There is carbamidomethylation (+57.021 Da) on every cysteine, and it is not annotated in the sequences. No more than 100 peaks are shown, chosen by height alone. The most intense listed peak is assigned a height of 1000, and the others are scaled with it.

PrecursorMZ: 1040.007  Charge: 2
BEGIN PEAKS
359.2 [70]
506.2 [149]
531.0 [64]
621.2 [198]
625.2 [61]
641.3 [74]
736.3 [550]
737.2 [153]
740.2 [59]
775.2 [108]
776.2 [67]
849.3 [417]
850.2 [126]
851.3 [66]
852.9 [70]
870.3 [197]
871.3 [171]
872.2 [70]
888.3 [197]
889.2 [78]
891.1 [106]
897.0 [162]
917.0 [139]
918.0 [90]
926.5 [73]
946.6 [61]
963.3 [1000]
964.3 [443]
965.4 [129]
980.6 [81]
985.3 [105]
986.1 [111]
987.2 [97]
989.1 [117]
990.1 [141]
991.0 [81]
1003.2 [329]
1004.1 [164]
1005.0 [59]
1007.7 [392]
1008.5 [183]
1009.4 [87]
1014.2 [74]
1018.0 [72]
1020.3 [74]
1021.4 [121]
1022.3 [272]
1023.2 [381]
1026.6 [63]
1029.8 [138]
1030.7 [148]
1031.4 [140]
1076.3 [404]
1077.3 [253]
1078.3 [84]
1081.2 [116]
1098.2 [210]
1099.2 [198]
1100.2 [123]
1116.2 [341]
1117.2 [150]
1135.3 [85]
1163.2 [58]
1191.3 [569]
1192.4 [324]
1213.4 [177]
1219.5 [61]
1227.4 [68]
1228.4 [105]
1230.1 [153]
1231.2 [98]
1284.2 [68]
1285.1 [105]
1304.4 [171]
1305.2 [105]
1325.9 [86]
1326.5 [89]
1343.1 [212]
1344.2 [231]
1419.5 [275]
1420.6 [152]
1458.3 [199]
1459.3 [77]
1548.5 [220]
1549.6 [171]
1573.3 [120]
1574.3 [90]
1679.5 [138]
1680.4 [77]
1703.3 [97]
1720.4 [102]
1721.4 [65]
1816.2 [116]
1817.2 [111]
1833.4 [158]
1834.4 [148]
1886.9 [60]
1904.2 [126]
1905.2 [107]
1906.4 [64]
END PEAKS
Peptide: LNATMEDLDLNLDDFIAR 0.99
Monoisotopic mass: 2077.9990 Da | Bond coverage: 13 of 17 | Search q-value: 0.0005
Peak labels:
- 359.2: y3
- 506.2: y4
- 531.0: b5
- 621.2: y5
- 736.3: y6
- 737.2: y6 M+1
- 775.2: b7
- 776.2: b7 M+1
- 849.3: y7
- 850.2: y7 M+1
- 888.3: b8
- 889.2: b8 M+1
- 926.5: y16^2
- 963.3: y8
- 964.3: y8 M+1
- 985.3: b9-18
- 986.1: b9-17
- 1003.2: b9
- 1004.1: b9 M+1
- 1030.7: precursor-18^2
- 1076.3: y9
- 1077.3: y9 M+1
- 1116.2: b10
- 1117.2: b10 M+1
- 1191.3: y10
- 1192.4: y10 M+1
- 1213.4: b11-17
- 1304.4: y11
- 1305.2: y11 M+1
- 1326.5: b12-17
- 1419.5: y12
- 1420.6: y12 M+1
- 1458.3: b13
- 1459.3: b13 M+1
- 1548.5: y13
- 1549.6: y13 M+1
- 1679.5: y14
- 1680.4: y14 M+1

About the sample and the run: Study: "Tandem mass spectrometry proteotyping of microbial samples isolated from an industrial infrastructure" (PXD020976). Digestion protease: trypsin. Instrument used: LTQ Orbitrap. Fragment masses are of low resolution, good to about 0.5 m/z.